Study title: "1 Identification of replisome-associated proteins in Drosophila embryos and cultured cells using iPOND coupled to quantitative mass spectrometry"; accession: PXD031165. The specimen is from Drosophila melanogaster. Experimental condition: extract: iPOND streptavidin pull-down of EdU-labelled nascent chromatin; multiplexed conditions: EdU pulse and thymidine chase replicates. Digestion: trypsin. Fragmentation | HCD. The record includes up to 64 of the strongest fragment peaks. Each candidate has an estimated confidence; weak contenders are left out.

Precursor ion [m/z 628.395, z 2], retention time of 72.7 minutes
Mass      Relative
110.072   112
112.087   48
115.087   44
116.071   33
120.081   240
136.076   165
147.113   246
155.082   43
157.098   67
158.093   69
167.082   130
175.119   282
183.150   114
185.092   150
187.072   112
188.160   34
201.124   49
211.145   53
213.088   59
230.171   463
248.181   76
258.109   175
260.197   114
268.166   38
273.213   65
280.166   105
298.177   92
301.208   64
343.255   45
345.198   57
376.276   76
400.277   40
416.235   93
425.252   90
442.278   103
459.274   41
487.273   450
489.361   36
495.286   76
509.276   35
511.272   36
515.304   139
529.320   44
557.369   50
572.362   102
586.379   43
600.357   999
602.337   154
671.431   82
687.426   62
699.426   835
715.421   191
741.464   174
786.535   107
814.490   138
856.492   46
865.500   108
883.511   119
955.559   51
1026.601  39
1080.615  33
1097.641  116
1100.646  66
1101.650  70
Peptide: DAALVPSLLK[+229.1629], long shot or [+229.1629]-ASHELIK[+229.1629], long shot
The fragments do not clearly separate these candidates.
Neutral mass: 1254.775 Da
Fragment annotation for the leading candidate:
tag ion: 230.171
b3: 258.109
b2: 187.072
y5: 786.535
y1: 376.276
y2: 489.361